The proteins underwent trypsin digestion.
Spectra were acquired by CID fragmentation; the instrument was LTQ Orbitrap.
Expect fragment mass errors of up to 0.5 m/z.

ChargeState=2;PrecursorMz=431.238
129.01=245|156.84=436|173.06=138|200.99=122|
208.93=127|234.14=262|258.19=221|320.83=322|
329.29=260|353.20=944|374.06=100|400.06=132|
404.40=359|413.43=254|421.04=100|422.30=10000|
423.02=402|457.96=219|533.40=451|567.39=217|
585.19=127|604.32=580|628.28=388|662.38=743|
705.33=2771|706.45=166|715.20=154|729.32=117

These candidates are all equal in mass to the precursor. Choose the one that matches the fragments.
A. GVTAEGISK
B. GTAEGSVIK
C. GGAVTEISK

Result: A, GVTAEGISK. Matched b and y ions stand at 12 for A, 1 for B and 4 for C.

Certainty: 99%
Interpreted peaks: 234.14 is y2 | 404.40 is y4 | 533.40 is y5 | 604.32 is y6 | 705.33 is y7 | 353.20 is y7++ | 258.19 is b3 | 628.28 is b7 | 422.30 is prec-H2O++ | 706.45 is y7 M+1